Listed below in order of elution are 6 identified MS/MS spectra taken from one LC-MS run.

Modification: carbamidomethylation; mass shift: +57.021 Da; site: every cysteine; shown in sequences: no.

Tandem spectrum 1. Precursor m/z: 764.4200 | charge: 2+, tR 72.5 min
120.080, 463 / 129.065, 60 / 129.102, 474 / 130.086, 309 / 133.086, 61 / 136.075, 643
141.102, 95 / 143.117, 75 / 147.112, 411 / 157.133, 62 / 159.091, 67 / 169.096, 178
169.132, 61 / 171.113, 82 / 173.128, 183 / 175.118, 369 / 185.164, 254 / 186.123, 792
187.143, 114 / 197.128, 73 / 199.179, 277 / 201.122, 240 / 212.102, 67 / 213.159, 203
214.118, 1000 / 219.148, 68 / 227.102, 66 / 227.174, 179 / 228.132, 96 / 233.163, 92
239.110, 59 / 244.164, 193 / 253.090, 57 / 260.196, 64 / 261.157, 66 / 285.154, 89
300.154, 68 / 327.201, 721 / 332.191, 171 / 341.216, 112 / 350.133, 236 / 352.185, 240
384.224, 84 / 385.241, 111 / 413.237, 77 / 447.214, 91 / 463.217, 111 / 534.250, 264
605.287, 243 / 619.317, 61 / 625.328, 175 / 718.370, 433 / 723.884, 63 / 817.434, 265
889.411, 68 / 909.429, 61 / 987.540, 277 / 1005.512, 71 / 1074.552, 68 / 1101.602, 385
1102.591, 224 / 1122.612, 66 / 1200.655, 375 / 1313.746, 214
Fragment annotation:
| m/z | ion |
|---|---|
| 147.112 | y1 +K |
| 332.191 | y3 +GQ |
| 447.214 | y4 +D |
| 534.250 | y5 +S |
| 605.287 | y6 +A |
| 718.370 | y7 +L |
| 817.434 | y8 +V |
| 987.540 | y10 +GL |
| 1200.655 | y12 +VN |
| 1313.746 | y13 +I |
| 214.118 | b2 +NV |
| 327.201 | b3 +I |
| 129.102 | y1-18 |
| 130.086 | y1-17 |
| 186.123 | a2 |
| 143.117 | internal GL-28 |
| 171.113 | internal GL |
| 185.164 | internal VI-28 |
| 213.159 | internal VI |
| 285.154 | internal NGL |
| 384.224 | internal IVNG |
Top hit: NVIVNGLVLASDGQK picked at isotope +1 (90%)

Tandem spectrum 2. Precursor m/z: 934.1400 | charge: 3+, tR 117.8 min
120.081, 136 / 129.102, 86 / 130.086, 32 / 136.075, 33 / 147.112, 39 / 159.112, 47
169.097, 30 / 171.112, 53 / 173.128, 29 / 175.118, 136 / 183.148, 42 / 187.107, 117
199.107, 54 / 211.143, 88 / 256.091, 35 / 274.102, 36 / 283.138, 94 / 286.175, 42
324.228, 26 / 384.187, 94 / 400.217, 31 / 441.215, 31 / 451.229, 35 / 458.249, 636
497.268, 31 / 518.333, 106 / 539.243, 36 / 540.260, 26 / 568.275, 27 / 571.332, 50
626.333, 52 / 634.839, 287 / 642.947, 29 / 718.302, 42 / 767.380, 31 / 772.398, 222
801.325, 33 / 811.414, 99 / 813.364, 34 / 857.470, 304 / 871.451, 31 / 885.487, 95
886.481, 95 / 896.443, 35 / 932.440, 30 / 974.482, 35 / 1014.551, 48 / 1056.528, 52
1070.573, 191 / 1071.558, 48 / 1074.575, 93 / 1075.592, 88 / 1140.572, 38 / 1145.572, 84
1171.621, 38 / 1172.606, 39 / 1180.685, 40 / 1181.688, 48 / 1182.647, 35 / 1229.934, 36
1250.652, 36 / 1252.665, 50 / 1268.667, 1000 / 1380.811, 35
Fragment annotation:
| m/z | ion |
|---|---|
| 175.118 | y1 +R |
| 458.249 | y3 +PW |
| 571.332 | y4 +I |
| 772.398 | y6 +SN |
| 885.487 | y7 +L |
| 1070.573 | y9 +GQ |
| 1171.621 | y10 +T |
| 1268.667 | y11 +P |
| 634.839 | y11^2 |
| 187.107 | b2 +SV |
| 286.175 | b3 +V |
| 400.217 | b4 +N |
| 1145.572 | b12 |
| 1250.652 | y11-18 |
| 169.097 | b2-18 |
| 159.112 | a2 |
| 171.112 | internal PT-28 |
| 183.148 | internal LP-28 |
| 199.107 | internal PT |
| 211.143 | internal LP |
| 256.091 | internal GDT-18 |
| 274.102 | internal GDT |
| 384.187 | internal PTGQ |
| 497.268 | internal PTGQL |
Top hit: SVVNSITGSSNVGDTLPTGQLSNIPWR picked at isotope +1 (85%)

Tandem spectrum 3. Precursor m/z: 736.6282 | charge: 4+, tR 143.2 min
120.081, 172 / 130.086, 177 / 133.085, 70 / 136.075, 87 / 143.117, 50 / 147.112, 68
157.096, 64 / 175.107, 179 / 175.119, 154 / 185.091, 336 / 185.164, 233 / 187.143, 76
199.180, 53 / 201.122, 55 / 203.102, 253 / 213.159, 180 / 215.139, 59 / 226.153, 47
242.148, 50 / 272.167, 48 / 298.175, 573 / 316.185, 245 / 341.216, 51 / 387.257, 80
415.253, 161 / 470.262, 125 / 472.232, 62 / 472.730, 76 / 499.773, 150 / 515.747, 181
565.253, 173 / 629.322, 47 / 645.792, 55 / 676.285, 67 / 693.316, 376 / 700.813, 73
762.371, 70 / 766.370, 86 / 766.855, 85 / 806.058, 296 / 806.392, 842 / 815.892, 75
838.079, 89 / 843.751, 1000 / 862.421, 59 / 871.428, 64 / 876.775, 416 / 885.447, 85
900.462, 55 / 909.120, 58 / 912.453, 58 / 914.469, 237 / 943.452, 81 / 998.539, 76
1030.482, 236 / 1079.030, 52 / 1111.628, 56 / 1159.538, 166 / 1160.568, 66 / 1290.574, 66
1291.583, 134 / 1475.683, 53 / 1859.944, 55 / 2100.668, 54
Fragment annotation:
| m/z | ion |
|---|---|
| 175.119 | y1 +R |
| 565.253 | y5 |
| 693.316 | y6 +Q |
| 806.392 | y7 +I |
| 943.452 | y8 +H |
| 472.232 | y8^2 |
| 1030.482 | y9 +S |
| 515.747 | y9^2 |
| 1159.538 | y10 +E |
| 1290.574 | y11 +M |
| 645.792 | y11^2 |
| 766.370 | y13^2 +LQ |
| 815.892 | y14^2 +V |
| 762.371 | y19^3 |
| 806.058 | y20^3 +M |
| 843.751 | y21^3 +I |
| 876.775 | y22^3 +V |
| 914.469 | y23^3 +L |
| 203.102 | b2 +TT |
| 316.185 | b3 +L |
| 415.253 | b4 +V |
| 885.447 | b23^3 |
| 676.285 | y6-17 |
| 700.813 | y12-18^2 |
| 185.091 | b2-18 |
| 298.175 | b3-18 |
| 175.107 | a2 |
| 387.257 | a4 |
| 185.164 | internal LV-28 |
| 187.143 | internal TL-28 |
| 213.159 | internal LV |
| 215.139 | internal TL |
| 242.148 | internal LQ |
| 341.216 | internal QVL |
Top hit: TTLVIMERLQQVLQMESHIQSTSDR (99%)

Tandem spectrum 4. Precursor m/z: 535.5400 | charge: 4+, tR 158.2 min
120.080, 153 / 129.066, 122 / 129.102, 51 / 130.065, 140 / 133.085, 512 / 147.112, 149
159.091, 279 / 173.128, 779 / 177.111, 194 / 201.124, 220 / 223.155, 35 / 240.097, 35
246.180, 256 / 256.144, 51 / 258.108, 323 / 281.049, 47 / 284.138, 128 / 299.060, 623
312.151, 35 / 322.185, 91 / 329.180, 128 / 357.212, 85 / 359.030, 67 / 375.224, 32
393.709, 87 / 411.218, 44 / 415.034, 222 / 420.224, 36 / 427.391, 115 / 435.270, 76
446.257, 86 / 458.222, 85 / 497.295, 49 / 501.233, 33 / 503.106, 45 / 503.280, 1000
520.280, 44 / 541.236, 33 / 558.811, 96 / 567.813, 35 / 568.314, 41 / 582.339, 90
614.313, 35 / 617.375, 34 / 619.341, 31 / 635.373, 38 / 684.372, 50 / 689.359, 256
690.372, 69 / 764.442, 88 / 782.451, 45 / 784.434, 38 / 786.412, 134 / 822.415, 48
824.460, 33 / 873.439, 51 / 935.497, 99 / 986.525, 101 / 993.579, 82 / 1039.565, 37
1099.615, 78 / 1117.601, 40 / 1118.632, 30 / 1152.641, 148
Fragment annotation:
| m/z | ion |
|---|---|
| 147.112 | y1 +K |
| 246.180 | y2 +V |
| 375.224 | y3 +E |
| 446.257 | y4 +A |
| 503.280 | y5 +G |
| 689.359 | y6 +W |
| 786.412 | y7 +P |
| 393.709 | y7^2 |
| 873.439 | y8 +S |
| 986.525 | y9 +L |
| 1099.615 | y10 +I |
| 784.434 | y14^2 |
| 684.372 | y18^3 |
| 201.124 | b2 +SL |
| 329.180 | b3 +Q |
| 458.222 | b4 +E |
| 1039.565 | b9 |
| 520.280 | b9^2 |
| 1152.641 | b10 +I |
| 129.102 | y1-18 |
| 357.212 | y3-18 |
| 312.151 | b3-17 |
| 567.813 | b10-18^2 |
| 568.314 | b10-17^2 |
| 173.128 | a2 |
| 129.066 | internal GA |
| 240.097 | internal QE-18 |
| 256.144 | internal PW-28 |
| 258.108 | internal QE |
| 284.138 | internal PW |
| 322.185 | internal LAH |
| 435.270 | internal LAHI |
| 541.236 | internal PWGAE |
| 120.080 | immonium F |
| 159.091 | immonium W |
Top hit: SLQELFLAHILSPWGAEVK picked at isotope +1 (90%)

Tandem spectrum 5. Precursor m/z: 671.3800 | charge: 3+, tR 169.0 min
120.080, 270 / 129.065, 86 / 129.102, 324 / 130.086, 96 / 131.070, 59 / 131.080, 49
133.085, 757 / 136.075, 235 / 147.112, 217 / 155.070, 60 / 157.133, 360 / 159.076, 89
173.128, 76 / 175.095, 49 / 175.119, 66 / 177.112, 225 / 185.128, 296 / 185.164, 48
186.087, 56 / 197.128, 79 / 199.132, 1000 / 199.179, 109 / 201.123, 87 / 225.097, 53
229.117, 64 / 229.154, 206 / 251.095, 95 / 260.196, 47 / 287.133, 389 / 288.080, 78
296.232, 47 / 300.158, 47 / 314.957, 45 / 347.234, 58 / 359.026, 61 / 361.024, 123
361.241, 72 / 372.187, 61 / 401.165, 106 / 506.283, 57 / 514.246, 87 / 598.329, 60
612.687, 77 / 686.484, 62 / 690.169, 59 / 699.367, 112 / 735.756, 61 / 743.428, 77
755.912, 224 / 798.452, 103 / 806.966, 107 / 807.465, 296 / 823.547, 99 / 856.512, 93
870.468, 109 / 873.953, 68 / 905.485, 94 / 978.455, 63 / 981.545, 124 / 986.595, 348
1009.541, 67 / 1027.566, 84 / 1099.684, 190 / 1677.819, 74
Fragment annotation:
| m/z | ion |
|---|---|
| 147.112 | y1 +K |
| 260.196 | y2 +L |
| 361.241 | y3 +T |
| 686.484 | y6 +VLL |
| 823.547 | y7 +H |
| 986.595 | y8 +Y |
| 1099.684 | y9 +I |
| 806.966 | y14^2 |
| 159.076 | b2 +TG |
| 287.133 | b3 +Q |
| 129.102 | y1-18 |
| 130.086 | y1-17 |
| 229.154 | y4-17^2 |
| 798.452 | y14-17^2 |
| 131.080 | a2 |
| 288.080 | internal N[Deamidated]GD |
| 401.165 | internal IN[Deamidated]GD |
| 136.075 | immonium Y |
Top hit: TGQIN[Deamidated]GDLLIYHVLLTLK (99%)

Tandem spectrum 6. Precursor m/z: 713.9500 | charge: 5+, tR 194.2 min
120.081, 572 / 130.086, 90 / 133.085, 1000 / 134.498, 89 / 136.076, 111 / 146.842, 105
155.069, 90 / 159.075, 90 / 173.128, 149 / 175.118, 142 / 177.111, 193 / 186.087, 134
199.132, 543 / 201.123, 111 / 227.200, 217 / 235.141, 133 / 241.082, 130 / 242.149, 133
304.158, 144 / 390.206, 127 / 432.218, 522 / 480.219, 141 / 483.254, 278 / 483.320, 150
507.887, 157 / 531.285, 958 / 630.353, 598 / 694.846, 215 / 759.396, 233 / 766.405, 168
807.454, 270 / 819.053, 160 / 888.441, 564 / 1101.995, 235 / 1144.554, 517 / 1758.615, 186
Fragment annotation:
| m/z | ion |
|---|---|
| 175.118 | y1 +R |
| 304.158 | y2 +E |
| 432.218 | y3 +Q |
| 531.285 | y4 +V |
| 630.353 | y5 +V |
| 759.396 | y6 +E |
| 888.441 | y7 +E |
| 1144.554 | y10 +GQA |
| 694.846 | y12^2 +ML |
| 159.075 | b2 +AS |
| 483.254 | b6-18 |
| 173.128 | internal LS-28 |
| 186.087 | internal AN |
| 201.123 | internal LS |
| 120.081 | immonium F |
Top hit: ASGATILSTLANLEGEETFEAAMLGQAEEVVQER picked at isotope +1 (85%)

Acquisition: Sample: Homo sapiens. Conditions of this sample: run type: fraction series; strain: HEK293; material: cells; dose: 1 mg peptide; fraction: 03. Digestion protease: trypsin. Fragmentation was carried out by HCD.